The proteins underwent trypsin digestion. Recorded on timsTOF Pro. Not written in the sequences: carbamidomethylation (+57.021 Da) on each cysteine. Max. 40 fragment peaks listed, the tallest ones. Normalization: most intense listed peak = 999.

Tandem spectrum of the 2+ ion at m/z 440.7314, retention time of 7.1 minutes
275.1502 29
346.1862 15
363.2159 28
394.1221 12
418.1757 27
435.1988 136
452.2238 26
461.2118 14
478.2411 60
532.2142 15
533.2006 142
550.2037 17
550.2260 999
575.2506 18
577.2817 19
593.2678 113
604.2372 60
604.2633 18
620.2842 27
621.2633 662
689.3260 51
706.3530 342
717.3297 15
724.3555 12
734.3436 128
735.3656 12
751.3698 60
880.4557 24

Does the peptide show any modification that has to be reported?
No modifications to list.

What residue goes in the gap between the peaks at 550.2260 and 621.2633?
The step is 71.0373; alanine (A) has residue mass 71.0371 and matches it.

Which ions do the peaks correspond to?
{"int(YDD)": 394.1221, "b3-NH3": 418.1757, "b3": 435.1988, "b4-H2O": 532.2142, "b4-NH3": 533.2006, "b4": 550.2260, "a5": 593.2678, "b5-NH3": 604.2372, "b5": 621.2633, "a6": 706.3530, "y6": 724.3555, "b6": 734.3436, "precursor": 880.4557}

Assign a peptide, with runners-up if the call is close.
1. RYDDAIK (confident)

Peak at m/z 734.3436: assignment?
m/z 734.3436 corresponds to b6, i.e. the first 6 residues (RYDDAI), charge 1+.

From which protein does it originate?
Glycogen [starch] synthase (EDS130_LOCUS7501, A0A813WA29, Adineta ricciae), residues 996 to 1002 (shared; other genes: 7).

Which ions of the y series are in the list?
y6.